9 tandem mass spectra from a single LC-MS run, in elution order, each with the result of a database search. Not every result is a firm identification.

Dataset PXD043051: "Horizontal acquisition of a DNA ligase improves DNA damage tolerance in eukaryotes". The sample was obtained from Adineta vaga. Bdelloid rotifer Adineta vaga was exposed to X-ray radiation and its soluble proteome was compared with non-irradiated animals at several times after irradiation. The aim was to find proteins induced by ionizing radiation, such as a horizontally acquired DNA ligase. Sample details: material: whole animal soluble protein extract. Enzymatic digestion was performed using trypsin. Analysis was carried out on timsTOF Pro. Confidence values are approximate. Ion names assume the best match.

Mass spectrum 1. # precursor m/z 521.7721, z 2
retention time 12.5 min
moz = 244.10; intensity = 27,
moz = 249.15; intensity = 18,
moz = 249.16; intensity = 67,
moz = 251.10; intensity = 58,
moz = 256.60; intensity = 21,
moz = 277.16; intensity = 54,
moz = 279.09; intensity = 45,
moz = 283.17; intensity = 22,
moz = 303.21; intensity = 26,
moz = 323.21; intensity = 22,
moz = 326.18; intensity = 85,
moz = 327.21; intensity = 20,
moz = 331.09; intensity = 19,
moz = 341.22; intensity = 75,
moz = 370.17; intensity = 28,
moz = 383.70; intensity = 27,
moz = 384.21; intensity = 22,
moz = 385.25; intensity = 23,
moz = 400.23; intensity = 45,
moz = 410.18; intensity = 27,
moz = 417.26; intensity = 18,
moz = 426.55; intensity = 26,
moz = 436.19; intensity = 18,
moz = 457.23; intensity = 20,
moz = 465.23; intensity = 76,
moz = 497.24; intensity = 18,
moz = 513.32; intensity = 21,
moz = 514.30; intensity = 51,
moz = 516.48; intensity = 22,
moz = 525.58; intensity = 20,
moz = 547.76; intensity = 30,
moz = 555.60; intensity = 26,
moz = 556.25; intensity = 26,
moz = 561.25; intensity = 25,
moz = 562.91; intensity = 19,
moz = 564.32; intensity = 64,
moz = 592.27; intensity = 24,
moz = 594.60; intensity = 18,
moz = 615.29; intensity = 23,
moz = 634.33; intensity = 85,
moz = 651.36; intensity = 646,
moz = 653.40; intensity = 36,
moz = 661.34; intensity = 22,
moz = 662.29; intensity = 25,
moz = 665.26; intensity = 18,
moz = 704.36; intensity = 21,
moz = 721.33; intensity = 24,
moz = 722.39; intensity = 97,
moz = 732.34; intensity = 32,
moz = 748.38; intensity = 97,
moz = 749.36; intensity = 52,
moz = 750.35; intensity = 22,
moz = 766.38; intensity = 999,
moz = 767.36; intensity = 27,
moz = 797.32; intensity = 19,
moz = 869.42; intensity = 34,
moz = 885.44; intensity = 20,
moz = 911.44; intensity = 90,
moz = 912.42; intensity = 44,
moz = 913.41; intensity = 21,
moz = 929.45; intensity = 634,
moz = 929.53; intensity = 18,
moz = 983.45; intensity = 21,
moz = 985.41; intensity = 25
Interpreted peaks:
- 303.21: y2
- 417.26: y3
- 564.32: y4
- 651.36: y5
- 326.18: y5++
- 766.38: y6
- 383.70: y6++
- 929.45: y7
- 465.23: y7++
- 277.16: b2
- 400.23: y3-NH3
- 634.33: y5-NH3
- 748.38: y6-H2O
- 749.36: y6-NH3
- 911.44: y7-H2O
- 912.42: y7-NH3
- 249.16: a2
Candidate: IYDSFNKR (highly likely, 95%)

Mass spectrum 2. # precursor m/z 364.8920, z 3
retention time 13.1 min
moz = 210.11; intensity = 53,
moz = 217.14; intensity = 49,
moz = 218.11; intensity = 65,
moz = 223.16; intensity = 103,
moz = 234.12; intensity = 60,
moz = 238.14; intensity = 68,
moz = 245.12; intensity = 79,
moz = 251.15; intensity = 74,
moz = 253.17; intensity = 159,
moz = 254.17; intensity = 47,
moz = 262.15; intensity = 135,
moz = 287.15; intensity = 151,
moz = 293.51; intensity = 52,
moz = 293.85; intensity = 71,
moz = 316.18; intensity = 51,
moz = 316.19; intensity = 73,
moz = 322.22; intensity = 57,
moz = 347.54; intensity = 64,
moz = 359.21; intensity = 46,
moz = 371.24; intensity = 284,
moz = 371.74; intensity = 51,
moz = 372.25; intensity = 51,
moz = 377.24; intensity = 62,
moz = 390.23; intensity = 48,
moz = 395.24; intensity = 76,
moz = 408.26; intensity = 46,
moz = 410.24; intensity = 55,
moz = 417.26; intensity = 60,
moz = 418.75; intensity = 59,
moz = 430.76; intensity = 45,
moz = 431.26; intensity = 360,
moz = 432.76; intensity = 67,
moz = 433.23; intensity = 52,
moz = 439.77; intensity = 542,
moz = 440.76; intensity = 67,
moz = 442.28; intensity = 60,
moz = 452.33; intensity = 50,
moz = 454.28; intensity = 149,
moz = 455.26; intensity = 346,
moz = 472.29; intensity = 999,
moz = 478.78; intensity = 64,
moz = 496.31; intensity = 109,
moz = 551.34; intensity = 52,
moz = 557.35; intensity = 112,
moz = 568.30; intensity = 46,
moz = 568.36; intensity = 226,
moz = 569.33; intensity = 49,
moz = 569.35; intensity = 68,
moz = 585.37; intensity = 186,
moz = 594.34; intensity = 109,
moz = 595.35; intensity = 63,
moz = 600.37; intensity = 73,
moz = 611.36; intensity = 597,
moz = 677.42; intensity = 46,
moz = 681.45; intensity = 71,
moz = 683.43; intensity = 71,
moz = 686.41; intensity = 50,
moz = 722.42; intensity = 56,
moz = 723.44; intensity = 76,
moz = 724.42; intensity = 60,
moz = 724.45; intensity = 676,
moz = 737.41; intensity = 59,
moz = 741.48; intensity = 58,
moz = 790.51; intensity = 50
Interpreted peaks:
- 262.15: y2
- 472.29: y4
- 741.48: y6
- 371.24: y6++
- 439.77: y7++
- 293.51: y7+++
- 496.31: y8++
- 245.12: y2-NH3
- 454.28: y4-H2O
- 455.26: y4-NH3
- 611.36: y5-NH3
- 724.45: y6-NH3
- 430.76: y7-H2O++
- 431.26: y7-NH3++
- 359.21: prec-NH3+++
- 223.16: int(LH-CO)
- 251.15: int(LH)
Candidate: TLHIRPISR (highly likely, 85%)

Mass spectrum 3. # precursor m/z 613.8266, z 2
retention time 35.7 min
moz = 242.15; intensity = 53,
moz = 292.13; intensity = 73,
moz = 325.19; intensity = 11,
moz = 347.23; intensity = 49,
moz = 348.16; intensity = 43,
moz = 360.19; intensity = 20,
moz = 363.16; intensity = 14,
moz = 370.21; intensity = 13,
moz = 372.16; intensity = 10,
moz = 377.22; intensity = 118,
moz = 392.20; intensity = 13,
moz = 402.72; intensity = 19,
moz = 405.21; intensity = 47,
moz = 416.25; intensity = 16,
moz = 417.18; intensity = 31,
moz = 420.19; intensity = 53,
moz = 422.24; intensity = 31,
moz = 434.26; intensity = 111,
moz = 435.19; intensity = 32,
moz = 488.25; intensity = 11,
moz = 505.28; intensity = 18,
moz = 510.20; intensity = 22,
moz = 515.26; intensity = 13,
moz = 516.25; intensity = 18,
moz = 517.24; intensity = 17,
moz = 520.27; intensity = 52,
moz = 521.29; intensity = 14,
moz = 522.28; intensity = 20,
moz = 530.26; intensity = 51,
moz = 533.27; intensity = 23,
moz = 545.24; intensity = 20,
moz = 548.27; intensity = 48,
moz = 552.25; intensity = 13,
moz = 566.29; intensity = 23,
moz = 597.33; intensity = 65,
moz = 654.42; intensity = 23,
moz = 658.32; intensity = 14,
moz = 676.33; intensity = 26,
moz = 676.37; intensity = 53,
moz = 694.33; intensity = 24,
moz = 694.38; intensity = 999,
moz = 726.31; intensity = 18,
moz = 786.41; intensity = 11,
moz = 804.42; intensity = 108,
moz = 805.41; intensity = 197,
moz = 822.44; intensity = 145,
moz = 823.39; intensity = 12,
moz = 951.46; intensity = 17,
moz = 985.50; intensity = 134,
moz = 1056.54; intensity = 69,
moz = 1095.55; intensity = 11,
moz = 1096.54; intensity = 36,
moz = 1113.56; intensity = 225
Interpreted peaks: no ion series assigned
Candidate: unidentified

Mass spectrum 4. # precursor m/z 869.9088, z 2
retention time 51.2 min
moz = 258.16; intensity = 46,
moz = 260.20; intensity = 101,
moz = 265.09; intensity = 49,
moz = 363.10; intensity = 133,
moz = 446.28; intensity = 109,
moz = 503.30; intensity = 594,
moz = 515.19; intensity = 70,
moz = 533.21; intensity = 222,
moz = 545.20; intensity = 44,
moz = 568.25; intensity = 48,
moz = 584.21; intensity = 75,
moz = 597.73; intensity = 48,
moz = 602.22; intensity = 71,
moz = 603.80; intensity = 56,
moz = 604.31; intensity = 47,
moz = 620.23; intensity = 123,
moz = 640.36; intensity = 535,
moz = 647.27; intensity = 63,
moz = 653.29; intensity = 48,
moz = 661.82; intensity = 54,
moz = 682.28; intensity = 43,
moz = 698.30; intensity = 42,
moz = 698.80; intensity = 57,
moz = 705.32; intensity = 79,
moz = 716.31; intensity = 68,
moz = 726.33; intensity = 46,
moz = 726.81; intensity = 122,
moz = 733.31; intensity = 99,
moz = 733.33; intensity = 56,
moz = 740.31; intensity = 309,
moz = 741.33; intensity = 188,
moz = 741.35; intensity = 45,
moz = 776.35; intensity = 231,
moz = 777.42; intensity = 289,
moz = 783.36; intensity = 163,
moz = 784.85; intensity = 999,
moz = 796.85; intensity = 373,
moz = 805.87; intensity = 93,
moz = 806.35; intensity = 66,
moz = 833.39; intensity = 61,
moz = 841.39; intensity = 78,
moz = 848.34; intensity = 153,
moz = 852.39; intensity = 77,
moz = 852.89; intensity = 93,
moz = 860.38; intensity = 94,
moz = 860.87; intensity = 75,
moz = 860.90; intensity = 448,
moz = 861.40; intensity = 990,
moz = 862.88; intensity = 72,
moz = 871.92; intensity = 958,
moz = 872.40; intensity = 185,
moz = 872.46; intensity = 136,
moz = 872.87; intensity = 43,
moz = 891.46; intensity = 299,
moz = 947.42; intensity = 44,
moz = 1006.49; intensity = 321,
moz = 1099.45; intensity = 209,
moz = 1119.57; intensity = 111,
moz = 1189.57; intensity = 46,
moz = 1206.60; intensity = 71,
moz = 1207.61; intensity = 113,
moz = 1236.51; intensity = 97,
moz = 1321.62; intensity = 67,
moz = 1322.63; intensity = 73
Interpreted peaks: no ion series assigned
Candidate: unknown

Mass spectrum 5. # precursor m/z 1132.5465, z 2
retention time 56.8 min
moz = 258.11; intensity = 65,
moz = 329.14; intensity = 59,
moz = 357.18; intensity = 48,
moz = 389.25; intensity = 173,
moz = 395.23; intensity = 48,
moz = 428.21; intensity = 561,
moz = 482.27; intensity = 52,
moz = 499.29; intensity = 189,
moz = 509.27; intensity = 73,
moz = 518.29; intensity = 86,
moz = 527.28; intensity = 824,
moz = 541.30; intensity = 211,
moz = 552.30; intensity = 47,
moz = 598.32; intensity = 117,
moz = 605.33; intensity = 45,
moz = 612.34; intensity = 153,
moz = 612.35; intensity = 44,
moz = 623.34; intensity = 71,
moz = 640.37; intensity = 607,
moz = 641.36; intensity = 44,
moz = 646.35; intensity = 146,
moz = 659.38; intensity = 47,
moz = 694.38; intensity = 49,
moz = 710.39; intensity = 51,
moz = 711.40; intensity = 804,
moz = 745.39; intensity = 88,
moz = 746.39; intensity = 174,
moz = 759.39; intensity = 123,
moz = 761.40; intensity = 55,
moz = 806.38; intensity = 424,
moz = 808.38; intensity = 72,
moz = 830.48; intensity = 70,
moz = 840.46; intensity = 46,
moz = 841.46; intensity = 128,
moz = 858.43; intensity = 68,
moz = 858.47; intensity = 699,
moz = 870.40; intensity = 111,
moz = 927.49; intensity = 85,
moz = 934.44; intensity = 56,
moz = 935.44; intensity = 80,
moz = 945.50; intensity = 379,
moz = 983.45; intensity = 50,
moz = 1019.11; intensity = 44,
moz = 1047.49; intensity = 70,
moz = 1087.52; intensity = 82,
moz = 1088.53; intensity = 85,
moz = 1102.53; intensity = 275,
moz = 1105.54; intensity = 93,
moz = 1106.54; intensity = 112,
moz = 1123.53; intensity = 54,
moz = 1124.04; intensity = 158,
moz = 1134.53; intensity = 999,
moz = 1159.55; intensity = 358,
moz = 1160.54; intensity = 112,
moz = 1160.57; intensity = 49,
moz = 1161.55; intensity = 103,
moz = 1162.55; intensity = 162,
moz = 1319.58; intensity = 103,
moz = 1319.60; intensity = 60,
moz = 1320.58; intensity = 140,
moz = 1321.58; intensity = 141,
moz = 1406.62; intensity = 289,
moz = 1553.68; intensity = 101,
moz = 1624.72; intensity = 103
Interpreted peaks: no ion series assigned
Candidate: none found

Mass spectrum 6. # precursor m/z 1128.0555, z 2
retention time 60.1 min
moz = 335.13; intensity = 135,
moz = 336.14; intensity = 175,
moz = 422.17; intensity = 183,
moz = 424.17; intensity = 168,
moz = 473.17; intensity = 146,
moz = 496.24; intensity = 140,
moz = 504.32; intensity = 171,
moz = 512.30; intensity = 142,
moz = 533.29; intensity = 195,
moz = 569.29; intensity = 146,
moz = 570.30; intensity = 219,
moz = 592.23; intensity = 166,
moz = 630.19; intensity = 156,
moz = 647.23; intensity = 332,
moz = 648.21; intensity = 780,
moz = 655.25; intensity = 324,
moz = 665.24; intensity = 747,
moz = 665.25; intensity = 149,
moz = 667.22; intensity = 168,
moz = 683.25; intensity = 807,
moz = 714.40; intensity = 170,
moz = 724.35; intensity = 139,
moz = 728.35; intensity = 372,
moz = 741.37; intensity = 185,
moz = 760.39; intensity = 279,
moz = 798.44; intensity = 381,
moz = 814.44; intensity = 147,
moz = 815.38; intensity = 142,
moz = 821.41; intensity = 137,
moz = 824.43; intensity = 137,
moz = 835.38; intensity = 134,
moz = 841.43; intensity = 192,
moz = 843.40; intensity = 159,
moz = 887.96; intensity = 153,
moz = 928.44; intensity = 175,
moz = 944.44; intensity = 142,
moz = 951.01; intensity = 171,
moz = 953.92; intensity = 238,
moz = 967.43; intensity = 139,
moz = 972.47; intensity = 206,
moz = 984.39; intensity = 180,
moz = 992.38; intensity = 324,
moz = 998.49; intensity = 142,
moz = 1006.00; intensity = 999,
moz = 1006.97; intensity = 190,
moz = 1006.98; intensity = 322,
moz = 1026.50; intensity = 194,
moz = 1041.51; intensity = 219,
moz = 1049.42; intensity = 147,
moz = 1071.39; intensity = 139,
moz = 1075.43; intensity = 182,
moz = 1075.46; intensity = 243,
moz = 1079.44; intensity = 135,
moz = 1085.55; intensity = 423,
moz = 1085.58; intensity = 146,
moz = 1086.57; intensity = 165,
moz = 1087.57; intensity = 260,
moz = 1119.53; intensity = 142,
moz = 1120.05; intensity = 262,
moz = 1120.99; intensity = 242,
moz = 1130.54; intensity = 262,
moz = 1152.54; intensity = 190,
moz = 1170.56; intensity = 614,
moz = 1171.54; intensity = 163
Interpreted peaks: no ion series assigned
Candidate: no reliable match

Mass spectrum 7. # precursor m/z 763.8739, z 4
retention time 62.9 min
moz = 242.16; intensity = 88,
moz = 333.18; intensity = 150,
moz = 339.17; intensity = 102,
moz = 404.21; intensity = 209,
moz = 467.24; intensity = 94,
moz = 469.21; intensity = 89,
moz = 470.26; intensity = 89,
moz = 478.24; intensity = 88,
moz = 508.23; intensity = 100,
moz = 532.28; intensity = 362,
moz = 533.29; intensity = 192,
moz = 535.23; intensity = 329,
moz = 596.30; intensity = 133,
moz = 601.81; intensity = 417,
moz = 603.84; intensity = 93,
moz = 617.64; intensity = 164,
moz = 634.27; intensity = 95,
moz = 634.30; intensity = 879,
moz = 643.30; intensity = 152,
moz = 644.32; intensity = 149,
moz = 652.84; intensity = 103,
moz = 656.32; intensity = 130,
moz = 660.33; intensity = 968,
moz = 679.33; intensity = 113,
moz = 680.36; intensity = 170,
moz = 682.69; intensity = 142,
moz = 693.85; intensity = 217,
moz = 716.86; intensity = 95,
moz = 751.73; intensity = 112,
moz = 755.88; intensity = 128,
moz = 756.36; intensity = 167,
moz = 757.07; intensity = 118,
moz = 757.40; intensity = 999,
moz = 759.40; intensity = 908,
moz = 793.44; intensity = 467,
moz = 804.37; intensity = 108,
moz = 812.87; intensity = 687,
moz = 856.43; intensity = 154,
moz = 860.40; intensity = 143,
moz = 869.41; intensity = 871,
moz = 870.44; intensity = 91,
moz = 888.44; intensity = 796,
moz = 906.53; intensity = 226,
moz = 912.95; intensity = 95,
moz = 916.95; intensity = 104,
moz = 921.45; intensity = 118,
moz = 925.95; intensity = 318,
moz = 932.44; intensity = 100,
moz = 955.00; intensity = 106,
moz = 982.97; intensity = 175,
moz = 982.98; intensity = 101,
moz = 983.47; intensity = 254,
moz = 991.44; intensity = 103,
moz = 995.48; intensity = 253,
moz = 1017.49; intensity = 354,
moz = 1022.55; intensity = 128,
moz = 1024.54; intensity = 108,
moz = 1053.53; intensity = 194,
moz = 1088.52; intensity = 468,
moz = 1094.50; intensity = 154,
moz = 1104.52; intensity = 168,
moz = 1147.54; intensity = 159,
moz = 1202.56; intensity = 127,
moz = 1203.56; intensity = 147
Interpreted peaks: no ion series assigned
Candidate: not identified

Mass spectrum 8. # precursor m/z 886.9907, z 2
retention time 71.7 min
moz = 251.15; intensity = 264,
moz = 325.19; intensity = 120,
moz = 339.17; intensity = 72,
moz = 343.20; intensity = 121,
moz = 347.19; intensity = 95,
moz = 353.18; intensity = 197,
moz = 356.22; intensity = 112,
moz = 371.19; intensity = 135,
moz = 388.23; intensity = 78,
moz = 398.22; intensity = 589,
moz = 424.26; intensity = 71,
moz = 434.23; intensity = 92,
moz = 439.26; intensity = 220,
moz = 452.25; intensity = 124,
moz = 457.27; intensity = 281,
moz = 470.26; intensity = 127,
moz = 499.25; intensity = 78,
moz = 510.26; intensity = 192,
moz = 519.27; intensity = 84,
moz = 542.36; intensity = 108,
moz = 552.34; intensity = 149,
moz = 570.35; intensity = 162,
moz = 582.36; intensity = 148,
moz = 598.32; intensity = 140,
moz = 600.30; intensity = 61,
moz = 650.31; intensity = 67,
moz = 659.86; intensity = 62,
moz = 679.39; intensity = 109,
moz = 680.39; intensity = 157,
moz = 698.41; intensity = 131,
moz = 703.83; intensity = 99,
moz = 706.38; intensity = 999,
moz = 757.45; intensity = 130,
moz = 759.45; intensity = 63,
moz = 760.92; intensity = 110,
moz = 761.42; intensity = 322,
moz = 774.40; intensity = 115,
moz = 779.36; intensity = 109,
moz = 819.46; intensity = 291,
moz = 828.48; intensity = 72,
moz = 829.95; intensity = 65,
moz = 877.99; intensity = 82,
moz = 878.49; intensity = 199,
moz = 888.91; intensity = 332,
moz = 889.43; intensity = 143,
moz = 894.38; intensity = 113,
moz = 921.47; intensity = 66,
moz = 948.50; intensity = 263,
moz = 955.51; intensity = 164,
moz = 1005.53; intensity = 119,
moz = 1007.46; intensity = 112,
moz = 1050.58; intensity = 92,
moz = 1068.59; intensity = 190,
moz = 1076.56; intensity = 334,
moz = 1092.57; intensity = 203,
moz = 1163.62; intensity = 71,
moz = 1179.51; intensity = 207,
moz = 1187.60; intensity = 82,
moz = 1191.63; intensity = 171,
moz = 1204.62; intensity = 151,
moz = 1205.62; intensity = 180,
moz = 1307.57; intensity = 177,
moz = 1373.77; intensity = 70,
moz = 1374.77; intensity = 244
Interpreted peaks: no ion series assigned
Candidate: no peptide assigned
A peptide near this m/z would explain some peaks: IHFPLATYAPIISAEK (2+, m/z 885.99): b2 251.15, y3 347.19, b3 398.22, y4 434.23, b6 679.39, y7 757.45, y8 828.48, y13 1373.77

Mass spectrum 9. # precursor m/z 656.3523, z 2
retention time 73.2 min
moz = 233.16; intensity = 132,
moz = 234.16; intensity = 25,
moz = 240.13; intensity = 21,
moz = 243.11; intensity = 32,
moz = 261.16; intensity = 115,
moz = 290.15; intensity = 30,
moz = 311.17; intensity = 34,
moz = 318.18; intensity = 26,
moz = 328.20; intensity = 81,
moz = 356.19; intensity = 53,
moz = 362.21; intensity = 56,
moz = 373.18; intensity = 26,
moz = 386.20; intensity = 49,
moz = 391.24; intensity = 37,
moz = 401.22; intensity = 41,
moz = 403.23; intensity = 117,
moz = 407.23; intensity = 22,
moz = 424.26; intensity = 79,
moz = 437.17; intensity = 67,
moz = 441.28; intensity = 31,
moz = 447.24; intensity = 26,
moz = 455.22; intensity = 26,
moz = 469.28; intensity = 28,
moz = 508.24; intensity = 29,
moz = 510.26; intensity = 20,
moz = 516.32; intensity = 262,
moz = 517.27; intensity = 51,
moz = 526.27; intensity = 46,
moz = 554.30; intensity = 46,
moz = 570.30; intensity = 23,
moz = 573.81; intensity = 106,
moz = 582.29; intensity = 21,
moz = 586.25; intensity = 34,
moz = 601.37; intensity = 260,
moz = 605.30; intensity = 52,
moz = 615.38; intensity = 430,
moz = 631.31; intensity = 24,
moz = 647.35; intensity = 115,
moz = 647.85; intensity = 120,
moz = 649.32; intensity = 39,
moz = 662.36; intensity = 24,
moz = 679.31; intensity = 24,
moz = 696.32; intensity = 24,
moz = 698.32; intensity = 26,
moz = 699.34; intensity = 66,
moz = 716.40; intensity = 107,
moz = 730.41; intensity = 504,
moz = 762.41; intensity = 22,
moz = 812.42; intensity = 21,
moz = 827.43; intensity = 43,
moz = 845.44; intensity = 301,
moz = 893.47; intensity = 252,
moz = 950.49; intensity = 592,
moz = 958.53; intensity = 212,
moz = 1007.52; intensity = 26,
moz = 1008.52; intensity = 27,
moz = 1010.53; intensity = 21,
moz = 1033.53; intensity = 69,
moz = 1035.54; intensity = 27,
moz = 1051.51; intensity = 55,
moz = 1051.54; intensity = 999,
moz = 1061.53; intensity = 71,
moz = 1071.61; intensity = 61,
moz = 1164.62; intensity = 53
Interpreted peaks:
- 290.15: y2
- 403.23: y3
- 516.32: y4
- 615.38: y5
- 730.41: y6
- 893.47: y7
- 447.24: y7++
- 950.49: y8
- 1051.54: y9
- 526.27: y9++
- 1164.62: y10
- 261.16: b2
- 362.21: b3
- 582.29: b5
- 386.20: y3-NH3
- 1033.53: y9-H2O
- 517.27: y9-H2O++
- 573.81: y10-H2O++
- 401.22: b4-H2O
- 679.31: b6-H2O
- 233.16: a2
- 647.35: prec-H2O++
- 437.17: int(TGYD)
- 647.85: prec-H2O++ 13C
Candidate: FLTGYDVLLDR (almost certain, 99%)